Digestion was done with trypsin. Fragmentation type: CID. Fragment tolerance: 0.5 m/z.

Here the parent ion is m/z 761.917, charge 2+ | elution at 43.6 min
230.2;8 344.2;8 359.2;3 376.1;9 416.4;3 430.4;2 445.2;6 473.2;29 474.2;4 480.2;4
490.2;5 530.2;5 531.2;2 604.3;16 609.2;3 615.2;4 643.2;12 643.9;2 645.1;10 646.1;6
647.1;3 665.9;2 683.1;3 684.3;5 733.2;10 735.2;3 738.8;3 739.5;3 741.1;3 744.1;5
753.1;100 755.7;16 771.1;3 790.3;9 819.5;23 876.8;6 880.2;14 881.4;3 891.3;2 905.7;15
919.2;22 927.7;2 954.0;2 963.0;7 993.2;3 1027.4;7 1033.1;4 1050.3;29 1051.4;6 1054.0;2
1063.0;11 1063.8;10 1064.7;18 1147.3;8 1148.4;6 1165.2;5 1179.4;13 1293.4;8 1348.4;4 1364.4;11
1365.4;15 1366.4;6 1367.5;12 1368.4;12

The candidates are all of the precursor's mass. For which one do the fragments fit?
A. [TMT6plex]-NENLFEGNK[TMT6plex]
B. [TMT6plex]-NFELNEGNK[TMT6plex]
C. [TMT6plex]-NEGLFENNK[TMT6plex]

C. The matched b and y ions number 8 for A, 8 for B and 16 for C.

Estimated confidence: confident
Annotation:
376.1,y1
490.2,y2
604.3,y3
733.2,y4
880.2,y5
993.2,y6
1050.3,y7
1179.4,y8
344.2,b1
530.2,b3
643.2,b4
790.3,b5
919.2,b6
1147.3,b8
359.2,y1-NH3
445.2,a2
615.2,a4
891.3,a6
473.2,b2 or y2-NH3
753.1,precursor-H2O++
531.2,b3 13C
1051.4,y7 13C
1148.4,b8 13C